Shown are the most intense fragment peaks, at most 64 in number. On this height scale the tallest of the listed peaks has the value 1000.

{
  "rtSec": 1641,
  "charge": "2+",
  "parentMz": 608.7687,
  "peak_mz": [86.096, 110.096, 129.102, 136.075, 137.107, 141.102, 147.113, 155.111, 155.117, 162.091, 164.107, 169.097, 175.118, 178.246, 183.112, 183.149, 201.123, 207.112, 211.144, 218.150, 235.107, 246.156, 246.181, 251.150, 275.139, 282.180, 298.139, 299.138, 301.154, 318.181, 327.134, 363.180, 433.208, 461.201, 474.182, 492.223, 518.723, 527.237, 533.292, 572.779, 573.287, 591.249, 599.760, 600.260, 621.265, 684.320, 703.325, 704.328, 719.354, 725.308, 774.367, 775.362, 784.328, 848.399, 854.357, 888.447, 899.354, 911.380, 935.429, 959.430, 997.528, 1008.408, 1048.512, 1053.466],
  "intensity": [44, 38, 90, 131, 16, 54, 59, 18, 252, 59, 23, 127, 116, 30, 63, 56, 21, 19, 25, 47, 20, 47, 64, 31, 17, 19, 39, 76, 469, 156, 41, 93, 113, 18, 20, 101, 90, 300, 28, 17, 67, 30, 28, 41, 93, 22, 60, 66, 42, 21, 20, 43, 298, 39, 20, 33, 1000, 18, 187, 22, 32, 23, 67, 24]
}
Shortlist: not identified

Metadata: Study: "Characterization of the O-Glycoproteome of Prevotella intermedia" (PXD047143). In terms of species, the sample is from Prevotella intermedia ATCC 25611 = DSM 20706. Sample details: strain: ATCC 25611. Digestion of the proteins employed trypsin. Spectrometer: Orbitrap Fusion Lumos.